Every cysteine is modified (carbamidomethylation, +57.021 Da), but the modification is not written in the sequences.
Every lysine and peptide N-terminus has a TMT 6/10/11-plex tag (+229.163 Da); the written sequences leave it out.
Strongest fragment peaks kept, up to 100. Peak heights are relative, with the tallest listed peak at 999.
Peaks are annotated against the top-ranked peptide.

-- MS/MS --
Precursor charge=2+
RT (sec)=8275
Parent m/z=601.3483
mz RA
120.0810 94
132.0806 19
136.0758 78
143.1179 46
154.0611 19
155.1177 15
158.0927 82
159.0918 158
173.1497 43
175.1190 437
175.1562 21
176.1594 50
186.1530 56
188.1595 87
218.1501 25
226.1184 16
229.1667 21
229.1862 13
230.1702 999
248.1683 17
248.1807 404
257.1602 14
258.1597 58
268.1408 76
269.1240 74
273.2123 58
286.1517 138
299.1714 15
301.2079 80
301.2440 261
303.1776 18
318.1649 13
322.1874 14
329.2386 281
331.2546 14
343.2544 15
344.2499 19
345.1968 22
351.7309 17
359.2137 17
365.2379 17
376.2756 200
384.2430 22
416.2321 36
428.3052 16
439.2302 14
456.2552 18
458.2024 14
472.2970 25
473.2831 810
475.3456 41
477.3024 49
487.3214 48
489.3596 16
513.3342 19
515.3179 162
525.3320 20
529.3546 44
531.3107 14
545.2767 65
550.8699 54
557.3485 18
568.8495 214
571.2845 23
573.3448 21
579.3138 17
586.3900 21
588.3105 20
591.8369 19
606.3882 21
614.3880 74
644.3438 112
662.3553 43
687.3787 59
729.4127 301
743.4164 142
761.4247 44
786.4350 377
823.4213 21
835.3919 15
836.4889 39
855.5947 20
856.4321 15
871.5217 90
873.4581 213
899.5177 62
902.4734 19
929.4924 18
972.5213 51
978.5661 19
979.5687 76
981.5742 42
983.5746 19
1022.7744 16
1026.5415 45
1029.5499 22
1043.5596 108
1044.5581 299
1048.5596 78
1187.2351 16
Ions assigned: 158.0927 y1-NH3, 159.0918 imm W, 175.1190 y1, 230.1702 tag ion, 286.1517 y2-NH3, 299.1714 internal GIQ, 301.2440 a1, 303.1776 y2, 329.2386 b1, 456.2552 y4-NH3, 458.2024 internal WVDG, 473.2831 y4, 487.3214 a2, 515.3179 b2, 571.2845 y5-NH3, 586.3900 a3, 588.3105 y5, 614.3880 b3, 687.3787 y6, 729.4127 b4, 786.4350 b5, 856.4321 y7-NH3, 871.5217 a6, 873.4581 y7, 899.5177 b6
Shortlist:
- VWVDGIQR (confidence 99%)
Molecular formula: C52[13C]4H89N14[15N]O14 | Theoretical neutral mass: 1200.6818 Da | Precursor error: +0.2 ppm | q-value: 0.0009 | Protein match: Ras association domain-containing protein 7 (RASSF7, Q02833) | Organism: Homo sapiens

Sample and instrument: The material is from Homo sapiens. Experimental condition: material: lung tissue; clinical group: never-smoker lung adenocarcinoma without EGFR or ALK alteration; extract: tryptic peptides, high-pH reversed-phase fraction, global proteome; fraction: 7. Cleaved with trypsin. Which instrument and fragmentation? Q Exactive and HCD.